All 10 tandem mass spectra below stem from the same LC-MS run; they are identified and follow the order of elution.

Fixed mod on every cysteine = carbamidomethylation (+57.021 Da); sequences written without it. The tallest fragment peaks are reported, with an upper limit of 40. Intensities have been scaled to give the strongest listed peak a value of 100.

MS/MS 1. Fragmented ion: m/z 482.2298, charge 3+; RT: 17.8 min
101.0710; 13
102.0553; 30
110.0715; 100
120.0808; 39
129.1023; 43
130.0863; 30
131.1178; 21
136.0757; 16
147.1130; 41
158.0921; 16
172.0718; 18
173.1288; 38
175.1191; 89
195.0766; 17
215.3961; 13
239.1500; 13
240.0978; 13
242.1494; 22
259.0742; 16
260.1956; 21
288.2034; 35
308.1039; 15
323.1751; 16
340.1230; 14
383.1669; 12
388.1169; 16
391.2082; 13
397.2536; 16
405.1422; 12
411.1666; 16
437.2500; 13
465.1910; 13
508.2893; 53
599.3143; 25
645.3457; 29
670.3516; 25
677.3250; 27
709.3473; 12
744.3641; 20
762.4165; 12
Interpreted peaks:
m/z 101.0710: imm. Q
m/z 102.0553: imm. E
m/z 110.0715: imm. H
m/z 129.1023: y1-H2O
m/z 130.0863: y1-NH3
m/z 147.1130: y1
m/z 242.1494: b2
m/z 260.1956: y2
m/z 340.1230: SDH internal
m/z 397.2536: y3
m/z 405.1422: QEM(+15.99) internal
m/z 599.3143: y5
m/z 670.3516: y6
Candidates:
  IQEM(+15.99)QEASDHLK (high)

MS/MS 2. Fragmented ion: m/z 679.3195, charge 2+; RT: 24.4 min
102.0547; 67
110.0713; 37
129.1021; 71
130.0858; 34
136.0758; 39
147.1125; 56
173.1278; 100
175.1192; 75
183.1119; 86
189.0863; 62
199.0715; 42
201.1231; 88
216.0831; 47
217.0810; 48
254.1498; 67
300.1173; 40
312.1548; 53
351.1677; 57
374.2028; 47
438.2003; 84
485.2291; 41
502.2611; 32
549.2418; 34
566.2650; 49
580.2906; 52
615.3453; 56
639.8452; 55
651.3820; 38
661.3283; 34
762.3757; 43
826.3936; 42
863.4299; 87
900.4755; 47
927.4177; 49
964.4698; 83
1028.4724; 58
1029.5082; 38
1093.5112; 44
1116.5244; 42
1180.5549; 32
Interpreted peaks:
m/z 102.0547: imm. E
m/z 129.1021: y1-H2O
m/z 130.0858: y1-NH3
m/z 147.1125: y1
m/z 173.1278: a2
m/z 183.1119: b2-H2O
m/z 201.1231: b2
m/z 312.1548: b3-H2O
m/z 351.1677: y3
m/z 374.2028: y4-CH4SO
m/z 438.2003: y4
m/z 502.2611: y5-CH4SO
m/z 566.2650: y5
m/z 615.3453: y6-CH4SO
m/z 661.3283: y6-H2O
m/z 762.3757: y7-CH4SO
m/z 863.4299: y8-CH4SO
m/z 927.4177: y8
m/z 964.4698: y9-CH4SO
m/z 1028.4724: y9
m/z 1093.5112: y10-CH4SO
m/z 1180.5549: y11-CH4SO
Candidates:
  ISETTM(+15.99)LQSGM(+15.99)K (high)

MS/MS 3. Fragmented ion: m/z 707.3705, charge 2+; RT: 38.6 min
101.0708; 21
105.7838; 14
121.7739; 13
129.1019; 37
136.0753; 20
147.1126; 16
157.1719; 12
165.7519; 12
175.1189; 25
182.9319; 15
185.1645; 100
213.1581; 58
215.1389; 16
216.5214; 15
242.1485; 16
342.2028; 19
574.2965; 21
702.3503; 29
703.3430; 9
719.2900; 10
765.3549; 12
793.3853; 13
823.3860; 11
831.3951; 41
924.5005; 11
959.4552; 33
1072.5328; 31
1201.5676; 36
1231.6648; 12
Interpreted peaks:
m/z 101.0708: imm. Q
m/z 175.1189: y1
m/z 185.1645: a2
m/z 213.1581: b2
m/z 242.1485: LQ internal
m/z 342.2028: b3
m/z 574.2965: y5
m/z 702.3503: y6
m/z 831.3951: y7
m/z 959.4552: y8
m/z 1072.5328: y9
m/z 1201.5676: y10
Candidates:
  LVELQEQAEAQR (high)

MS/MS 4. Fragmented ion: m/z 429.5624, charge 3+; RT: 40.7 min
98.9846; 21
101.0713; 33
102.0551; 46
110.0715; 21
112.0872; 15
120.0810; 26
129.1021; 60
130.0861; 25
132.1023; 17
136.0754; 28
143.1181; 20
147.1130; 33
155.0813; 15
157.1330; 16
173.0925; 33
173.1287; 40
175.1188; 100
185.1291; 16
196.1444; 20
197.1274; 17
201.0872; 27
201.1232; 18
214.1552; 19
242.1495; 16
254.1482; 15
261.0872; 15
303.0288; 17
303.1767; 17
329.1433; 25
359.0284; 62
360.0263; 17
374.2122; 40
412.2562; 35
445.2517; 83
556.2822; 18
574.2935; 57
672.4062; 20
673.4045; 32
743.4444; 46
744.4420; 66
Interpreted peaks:
m/z 101.0713: imm. Q
m/z 102.0551: imm. E
m/z 112.0872: imm. R-NH3
m/z 173.0925: a2
m/z 175.1188: y1
m/z 201.0872: b2
m/z 303.1767: y2
m/z 329.1433: b3
m/z 374.2122: y3
m/z 445.2517: y4
m/z 556.2822: y5-H2O
m/z 574.2935: y5
Candidates:
  AEQLASLEAAQR (high)

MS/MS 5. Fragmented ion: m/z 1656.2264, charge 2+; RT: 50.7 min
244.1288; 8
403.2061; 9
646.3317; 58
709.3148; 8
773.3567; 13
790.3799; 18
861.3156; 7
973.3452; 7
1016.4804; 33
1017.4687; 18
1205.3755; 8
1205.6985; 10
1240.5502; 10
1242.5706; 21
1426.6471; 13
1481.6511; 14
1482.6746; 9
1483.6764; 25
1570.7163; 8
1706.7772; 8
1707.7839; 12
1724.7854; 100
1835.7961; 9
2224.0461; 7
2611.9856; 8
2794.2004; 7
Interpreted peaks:
m/z 244.1288: y2
m/z 403.2061: PPAH internal
m/z 646.3317: y6
m/z 773.3567: y8-NH3
m/z 790.3799: y8
m/z 1016.4804: y10
m/z 1242.5706: y12
m/z 1426.6471: y14
m/z 1483.6764: y15
m/z 1570.7163: y16
m/z 1706.7772: y18-H2O
m/z 1707.7839: y18-H2O isotope
m/z 1724.7854: y18
m/z 1835.7961: y19-NH3
Candidates:
  LEEGVASDEEAEEAQPGSGPSPEPEGSPPAHPQ (fairly high)

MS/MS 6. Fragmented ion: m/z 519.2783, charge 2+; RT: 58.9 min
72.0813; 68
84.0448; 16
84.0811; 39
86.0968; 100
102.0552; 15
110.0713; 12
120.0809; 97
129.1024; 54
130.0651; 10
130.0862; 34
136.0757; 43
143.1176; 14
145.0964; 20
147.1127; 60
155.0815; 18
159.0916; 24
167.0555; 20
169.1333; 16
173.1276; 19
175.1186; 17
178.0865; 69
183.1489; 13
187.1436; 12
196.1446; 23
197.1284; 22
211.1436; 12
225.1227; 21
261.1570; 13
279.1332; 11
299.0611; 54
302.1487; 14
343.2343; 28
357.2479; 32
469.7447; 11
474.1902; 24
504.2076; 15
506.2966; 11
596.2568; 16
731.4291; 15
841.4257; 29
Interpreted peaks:
m/z 72.0813: imm. V
m/z 84.0811: imm. K-NH3
m/z 120.0809: imm. F
m/z 129.1024: y1-H2O
m/z 130.0862: y1-NH3
m/z 136.0757: imm. Y
m/z 147.1127: y1
m/z 169.1333: a2
m/z 197.1284: b2
m/z 302.1487: PGF internal
m/z 343.2343: y3
m/z 469.7447: y8++
m/z 506.2966: y4
m/z 596.2568: PGFMY internal
m/z 841.4257: y7
Candidates:
  VPGFMYPVK (high)

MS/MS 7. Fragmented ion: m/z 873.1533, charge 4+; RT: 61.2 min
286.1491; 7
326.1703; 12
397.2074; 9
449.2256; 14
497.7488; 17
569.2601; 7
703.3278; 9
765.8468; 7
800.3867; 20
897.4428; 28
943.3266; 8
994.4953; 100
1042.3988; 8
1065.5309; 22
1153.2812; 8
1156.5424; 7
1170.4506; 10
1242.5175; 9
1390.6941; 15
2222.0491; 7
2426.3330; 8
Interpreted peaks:
m/z 286.1491: y2-H2O
m/z 326.1703: PEV internal
m/z 397.2074: PEVA internal
m/z 449.2256: y9++
m/z 497.7488: y10++
m/z 703.3278: y7
m/z 800.3867: y8
m/z 897.4428: y9
m/z 943.3266: b9
m/z 994.4953: y10
m/z 1042.3988: b10
m/z 1065.5309: y11
m/z 1170.4506: b12
m/z 1390.6941: y14
Candidates:
  AEDGGHDTCVAGAAGSGVTTLGDPEVAPPPAAAGEER (fairly high)

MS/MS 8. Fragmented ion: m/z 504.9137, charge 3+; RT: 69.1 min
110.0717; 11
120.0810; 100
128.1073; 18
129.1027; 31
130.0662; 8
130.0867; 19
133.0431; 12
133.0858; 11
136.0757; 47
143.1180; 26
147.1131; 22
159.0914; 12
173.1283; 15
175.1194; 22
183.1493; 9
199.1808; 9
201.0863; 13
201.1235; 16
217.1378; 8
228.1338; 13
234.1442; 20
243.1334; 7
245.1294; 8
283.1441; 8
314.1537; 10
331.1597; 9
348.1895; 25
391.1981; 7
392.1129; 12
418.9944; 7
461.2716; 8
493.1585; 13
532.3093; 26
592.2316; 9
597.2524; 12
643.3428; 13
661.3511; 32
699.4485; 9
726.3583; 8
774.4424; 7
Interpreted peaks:
m/z 120.0810: imm. F
m/z 129.1027: y1-H2O
m/z 130.0867: y1-NH3
m/z 147.1131: y1
m/z 173.1283: a2
m/z 201.0863: EA internal
m/z 201.1235: b2
m/z 228.1338: LN internal
m/z 234.1442: y2
m/z 243.1334: LE internal
m/z 331.1597: y3-NH3
m/z 348.1895: y3
m/z 392.1129: DEM(+15.99) internal
m/z 461.2716: y4
m/z 493.1585: TDEM(+15.99) internal
m/z 532.3093: y5
m/z 592.2316: b5
m/z 643.3428: y6-H2O
m/z 661.3511: y6
m/z 774.4424: y7
Candidates:
  VTDEM(+15.99)FLEALNSK (high)

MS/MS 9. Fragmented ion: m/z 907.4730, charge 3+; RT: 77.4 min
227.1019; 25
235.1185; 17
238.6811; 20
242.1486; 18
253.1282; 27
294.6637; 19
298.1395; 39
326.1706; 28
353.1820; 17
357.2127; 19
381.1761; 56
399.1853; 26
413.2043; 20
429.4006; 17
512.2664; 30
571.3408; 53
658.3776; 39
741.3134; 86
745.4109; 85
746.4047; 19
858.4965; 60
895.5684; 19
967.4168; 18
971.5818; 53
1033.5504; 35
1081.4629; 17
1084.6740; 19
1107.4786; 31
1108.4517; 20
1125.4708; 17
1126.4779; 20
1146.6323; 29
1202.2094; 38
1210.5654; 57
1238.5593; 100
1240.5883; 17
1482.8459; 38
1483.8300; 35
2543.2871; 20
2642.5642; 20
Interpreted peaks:
m/z 227.1019: PE internal
m/z 298.1395: PAE internal
m/z 326.1706: PVE internal
m/z 357.2127: y3-H2O
m/z 381.1761: GPEP internal
m/z 399.1853: PAET internal
m/z 413.2043: SPVE internal
m/z 571.3408: y5
m/z 658.3776: y6
m/z 741.3134: b7
m/z 745.4109: y7
m/z 858.4965: y8
m/z 967.4168: b9
m/z 971.5818: y9
m/z 1084.6740: y10
m/z 1107.4786: b11-H2O
m/z 1108.4517: b11-NH3
m/z 1125.4708: b11
m/z 1126.4779: b11 isotope
m/z 1210.5654: a12
m/z 1238.5593: b12
m/z 1482.8459: y14
Candidates:
  REDGGPEPEGTLPAETLLLSSPVEVK (fairly high)

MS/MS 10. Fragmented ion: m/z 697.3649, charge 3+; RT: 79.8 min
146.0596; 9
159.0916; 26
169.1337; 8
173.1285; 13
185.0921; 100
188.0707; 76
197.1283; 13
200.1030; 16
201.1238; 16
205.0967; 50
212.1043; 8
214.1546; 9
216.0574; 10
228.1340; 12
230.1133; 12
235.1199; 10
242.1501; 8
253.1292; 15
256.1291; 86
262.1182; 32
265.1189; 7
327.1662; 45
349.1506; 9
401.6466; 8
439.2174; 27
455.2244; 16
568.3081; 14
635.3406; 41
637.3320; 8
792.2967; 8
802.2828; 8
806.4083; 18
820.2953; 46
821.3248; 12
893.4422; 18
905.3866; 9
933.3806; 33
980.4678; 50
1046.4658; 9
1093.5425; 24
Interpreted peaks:
m/z 169.1337: PV-CO internal
m/z 173.1285: LS-CO internal
m/z 185.0921: b2
m/z 197.1283: PV internal
m/z 200.1030: AQ internal
m/z 201.1238: LS internal
m/z 212.1043: NP internal
m/z 214.1546: QL-CO internal
m/z 228.1340: a3
m/z 230.1133: TQ internal
m/z 242.1501: QL internal
m/z 256.1291: b3
m/z 327.1662: b4
m/z 439.2174: y3
m/z 455.2244: b5
m/z 568.3081: b6
m/z 635.3406: y5
m/z 637.3320: b7-H2O
m/z 806.4083: y7
m/z 893.4422: y8
m/z 980.4678: y9
m/z 1093.5425: y10
Candidates:
  (+42.01)-AAAAQLSLTQLSSGNPVYEK (high)

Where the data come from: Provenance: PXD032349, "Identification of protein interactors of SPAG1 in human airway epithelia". The sample material stems from Homo sapiens. The protein sample was treated with trypsin for digestion. Peptides were fragmented with HCD and the spectra were recorded on Q Exactive HF.